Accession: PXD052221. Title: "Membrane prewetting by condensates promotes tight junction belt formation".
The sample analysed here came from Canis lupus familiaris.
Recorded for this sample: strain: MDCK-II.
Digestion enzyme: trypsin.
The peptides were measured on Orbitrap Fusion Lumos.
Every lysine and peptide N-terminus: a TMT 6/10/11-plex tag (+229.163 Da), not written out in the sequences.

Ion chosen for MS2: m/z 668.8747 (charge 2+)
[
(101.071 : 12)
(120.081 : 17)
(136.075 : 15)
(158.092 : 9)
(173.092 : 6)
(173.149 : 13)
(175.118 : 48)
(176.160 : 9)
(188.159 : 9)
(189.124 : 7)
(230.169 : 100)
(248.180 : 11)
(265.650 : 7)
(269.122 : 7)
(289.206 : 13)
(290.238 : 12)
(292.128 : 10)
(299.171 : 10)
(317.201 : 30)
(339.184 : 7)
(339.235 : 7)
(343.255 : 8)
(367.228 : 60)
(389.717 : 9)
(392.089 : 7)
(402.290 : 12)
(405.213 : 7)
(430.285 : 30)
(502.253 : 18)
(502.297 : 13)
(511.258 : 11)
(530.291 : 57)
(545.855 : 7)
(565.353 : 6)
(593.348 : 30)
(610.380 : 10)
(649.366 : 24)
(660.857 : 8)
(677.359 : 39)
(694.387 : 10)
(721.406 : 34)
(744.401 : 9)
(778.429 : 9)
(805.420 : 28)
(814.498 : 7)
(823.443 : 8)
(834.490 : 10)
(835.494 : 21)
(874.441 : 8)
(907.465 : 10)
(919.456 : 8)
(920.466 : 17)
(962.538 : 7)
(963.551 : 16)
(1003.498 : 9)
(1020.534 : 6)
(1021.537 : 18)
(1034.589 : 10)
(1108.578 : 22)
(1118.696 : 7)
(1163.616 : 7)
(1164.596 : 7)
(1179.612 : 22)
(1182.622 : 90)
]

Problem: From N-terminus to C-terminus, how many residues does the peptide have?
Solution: Residue count: 9.

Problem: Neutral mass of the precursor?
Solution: 1335.735 Da, where the mass equals 2 times (m/z − 1.00728).

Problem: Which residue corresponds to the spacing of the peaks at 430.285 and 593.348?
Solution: The peaks are 163.063 apart, matching tyrosine (Y) with residue mass 163.063.

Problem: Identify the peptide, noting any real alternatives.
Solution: SLYQLQAER
Estimated confidence: high, 99%

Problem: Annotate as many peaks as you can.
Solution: y1 = 175.12; y6 = 744.40; y7 = 907.47; b1 = 317.20; b2 = 430.29; b3 = 593.35; b4 = 721.41; b5 = 834.49; y1-NH3 = 158.09; a1 = 289.21; a2 = 402.29; a3 = 565.35; LYQ internal = 405.21; imm. Q = 101.07; imm. Y = 136.08; tag ion = 230.17

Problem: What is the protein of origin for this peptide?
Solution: UDP-N-acetylglucosamine pyrophosphorylase 1 like 1 (A0A8C0MGG8), residues 137 to 145 (not unique: other genes encoding it, 3).